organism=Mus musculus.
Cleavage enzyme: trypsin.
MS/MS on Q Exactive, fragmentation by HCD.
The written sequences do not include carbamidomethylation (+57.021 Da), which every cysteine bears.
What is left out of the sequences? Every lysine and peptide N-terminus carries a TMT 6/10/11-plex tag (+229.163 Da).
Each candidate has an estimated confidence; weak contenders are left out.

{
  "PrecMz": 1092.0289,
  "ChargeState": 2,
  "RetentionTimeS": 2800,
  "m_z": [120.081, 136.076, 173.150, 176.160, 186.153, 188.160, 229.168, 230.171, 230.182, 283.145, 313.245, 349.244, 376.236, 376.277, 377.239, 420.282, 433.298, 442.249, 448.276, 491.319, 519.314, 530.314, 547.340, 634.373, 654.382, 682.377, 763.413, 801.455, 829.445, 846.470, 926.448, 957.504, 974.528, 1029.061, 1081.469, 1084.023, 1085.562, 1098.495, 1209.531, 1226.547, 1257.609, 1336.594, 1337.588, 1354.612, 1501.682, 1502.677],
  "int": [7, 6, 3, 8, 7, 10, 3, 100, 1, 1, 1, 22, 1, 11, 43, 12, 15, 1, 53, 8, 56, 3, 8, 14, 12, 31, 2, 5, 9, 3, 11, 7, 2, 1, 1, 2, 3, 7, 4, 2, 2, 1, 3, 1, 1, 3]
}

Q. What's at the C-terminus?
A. K, that is, lysine.

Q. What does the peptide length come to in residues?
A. The peptide is 15 residues long.

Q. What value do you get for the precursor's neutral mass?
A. Result 2182.043 Da; calc: (m/z − 1.00728) × 2.

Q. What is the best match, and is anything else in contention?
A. FAAYFQQGDM(+31.99)ESNGK - 0.90

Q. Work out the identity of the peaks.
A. 230.171 tag ion | 519.314 b3 | 448.276 b2 | 377.239 b1 | 682.377 b4 | 349.244 a1 | 433.298 y2 | 634.373 y4 | 420.282 a2 | 654.382 a4 | 926.448 y6 | 376.277 y1 | 829.445 b5 | 491.319 a3 | 547.340 y3 | 120.081 imm(F) | 1098.495 y8 | 957.504 b6 | 136.076 imm(Y) | 801.455 a5 | 1209.531 y9-17 | 1337.588 y10-17 | 530.314 y3-17 | 1085.562 b7 | 1257.609 b9 | 763.413 y5 | 1226.547 y9 | 1336.594 y10-18 | 1501.682 y11 | 1081.469 y8-17 | 1354.612 y10